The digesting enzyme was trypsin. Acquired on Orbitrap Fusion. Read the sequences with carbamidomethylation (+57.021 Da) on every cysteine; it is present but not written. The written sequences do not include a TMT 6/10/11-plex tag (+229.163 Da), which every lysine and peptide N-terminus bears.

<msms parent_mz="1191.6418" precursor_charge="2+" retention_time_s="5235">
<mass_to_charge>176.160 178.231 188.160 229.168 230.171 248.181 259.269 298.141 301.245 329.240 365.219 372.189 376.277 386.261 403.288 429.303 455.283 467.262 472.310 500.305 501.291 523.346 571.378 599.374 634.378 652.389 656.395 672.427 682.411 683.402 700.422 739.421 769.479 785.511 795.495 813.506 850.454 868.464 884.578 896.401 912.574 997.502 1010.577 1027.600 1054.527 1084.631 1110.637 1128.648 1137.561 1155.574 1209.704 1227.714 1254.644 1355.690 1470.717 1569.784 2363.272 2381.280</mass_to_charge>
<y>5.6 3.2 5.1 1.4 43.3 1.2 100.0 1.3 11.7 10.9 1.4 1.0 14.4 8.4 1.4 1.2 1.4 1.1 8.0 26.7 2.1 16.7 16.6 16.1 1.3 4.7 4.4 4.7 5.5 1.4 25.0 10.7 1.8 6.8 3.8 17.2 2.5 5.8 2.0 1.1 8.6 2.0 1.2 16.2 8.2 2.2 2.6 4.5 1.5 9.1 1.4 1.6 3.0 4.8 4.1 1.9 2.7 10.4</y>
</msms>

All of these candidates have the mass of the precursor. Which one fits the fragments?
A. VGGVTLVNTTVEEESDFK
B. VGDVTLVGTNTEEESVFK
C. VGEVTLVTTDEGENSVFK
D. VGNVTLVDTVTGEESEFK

It is D, VGNVTLVDTVTGEESEFK.

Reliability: very strong, 99%
Annotated peaks: y1 +K 376.277, y2 +F 523.346, y3 +E 652.389, y4 +S 739.421, y5 +E 868.464, y6 +E 997.502, y7 +G 1054.527, y8 +T 1155.574, y9 +V 1254.644, y10 +T 1355.690, y11 +D 1470.717, y12 +V 1569.784, b1 +V 329.240, b2 +G 386.261, b3 +N 500.305, b4 +V 599.374, b5 +T 700.422, b6 +L 813.506, b7 +V 912.574, b8 +D 1027.600, b9 +T 1128.648, b10 +V 1227.714, y3-H2O 634.378, y5-H2O 850.454, y8-H2O 1137.561, b5-H2O 682.411, b6-H2O 795.495, b8-NH3 1010.577, b9-H2O 1110.637, b10-H2O 1209.704, a1 301.245, a3 472.310, a4 571.378, a5 672.427, a6 785.511, a7 884.578, GNVT internal 372.189, intact tag 230.171